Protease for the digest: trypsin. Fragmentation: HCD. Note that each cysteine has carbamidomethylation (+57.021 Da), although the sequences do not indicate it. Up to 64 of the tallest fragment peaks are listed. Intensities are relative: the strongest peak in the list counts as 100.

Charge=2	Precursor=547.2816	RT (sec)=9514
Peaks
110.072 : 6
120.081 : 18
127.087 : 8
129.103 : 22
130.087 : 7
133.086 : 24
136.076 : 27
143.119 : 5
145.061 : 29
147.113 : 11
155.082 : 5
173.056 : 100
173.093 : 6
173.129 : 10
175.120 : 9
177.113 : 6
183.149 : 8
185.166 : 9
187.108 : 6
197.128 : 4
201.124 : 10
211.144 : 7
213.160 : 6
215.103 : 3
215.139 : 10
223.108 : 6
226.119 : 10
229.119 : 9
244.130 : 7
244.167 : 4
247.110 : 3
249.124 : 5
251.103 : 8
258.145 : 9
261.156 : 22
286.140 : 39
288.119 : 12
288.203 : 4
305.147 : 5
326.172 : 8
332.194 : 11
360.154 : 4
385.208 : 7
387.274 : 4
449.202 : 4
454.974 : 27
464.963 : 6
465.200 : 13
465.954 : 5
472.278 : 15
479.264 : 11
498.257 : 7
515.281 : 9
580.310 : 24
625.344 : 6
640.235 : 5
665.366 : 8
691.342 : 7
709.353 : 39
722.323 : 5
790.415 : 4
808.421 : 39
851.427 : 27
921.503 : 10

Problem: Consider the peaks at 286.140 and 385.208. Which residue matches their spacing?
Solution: The gap amounts to 99.068; the matching residue is valine (V) at residue mass 99.068.

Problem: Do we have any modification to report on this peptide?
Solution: Yes, the peptide is modified: carbamylation on the N-terminus.

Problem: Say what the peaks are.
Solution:
120.081,imm F
129.103,y1-H2O
130.087,y1-NH3
145.061,a1
147.113,y1
173.056,b1
185.166,int. IV-CO
201.124,int. VE-CO
213.160,int. IV
229.119,int. VE
244.130,y2-NH3
249.124,int. TF
258.145,a2
261.156,y2
286.140,b2
332.194,y3
385.208,b3
449.202,int. ETFA
479.264,y4
580.310,y5
691.342,y6-H2O
709.353,y6
790.415,y7-H2O
808.421,y7
921.503,y8

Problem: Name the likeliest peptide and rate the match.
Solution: [+43.0058]-EIVETFANK
Confidence: high

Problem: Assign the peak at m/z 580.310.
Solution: Ion y5 is the peak at m/z 580.310: the last 5 residues (TFANK), charge 1+.

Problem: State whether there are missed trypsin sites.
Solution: Missed cleavages: none.